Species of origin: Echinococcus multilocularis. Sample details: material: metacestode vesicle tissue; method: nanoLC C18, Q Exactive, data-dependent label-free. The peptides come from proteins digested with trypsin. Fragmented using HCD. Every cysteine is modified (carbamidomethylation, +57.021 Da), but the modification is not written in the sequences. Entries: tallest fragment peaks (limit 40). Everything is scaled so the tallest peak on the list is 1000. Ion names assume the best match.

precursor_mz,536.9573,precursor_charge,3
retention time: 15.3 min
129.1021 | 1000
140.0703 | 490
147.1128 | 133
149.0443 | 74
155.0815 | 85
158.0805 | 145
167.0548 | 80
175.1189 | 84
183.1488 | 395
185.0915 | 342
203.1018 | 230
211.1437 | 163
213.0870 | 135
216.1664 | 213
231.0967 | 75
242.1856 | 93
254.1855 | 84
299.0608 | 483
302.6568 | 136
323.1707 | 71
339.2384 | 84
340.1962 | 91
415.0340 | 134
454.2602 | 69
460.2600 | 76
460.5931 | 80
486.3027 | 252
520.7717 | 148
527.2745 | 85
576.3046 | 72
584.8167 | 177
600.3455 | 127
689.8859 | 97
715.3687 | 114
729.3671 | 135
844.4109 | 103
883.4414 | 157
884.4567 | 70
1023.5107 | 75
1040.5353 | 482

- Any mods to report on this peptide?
  Modifications to report: none.

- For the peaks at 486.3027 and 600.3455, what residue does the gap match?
  The gap comes to 114.0428. The residue that fits is asparagine (N), residue mass 114.0429.

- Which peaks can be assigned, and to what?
  y1 147.11; y4 486.30; y5 600.35; y6 715.37; y7 844.41; y9 1040.54; y9^2 520.77; y10^2 584.82; y12^2 689.89; y12^3 460.26; b2 231.10; y1-H2O 129.10; y9-NH3 1023.51; y10-NH3^2 576.30; b2-H2O 213.09; a2 203.10; int PIK 339.24; int PNK 340.20; y12^3+i 460.59

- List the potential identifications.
  ETPIKPVEDNPNKK, 0.99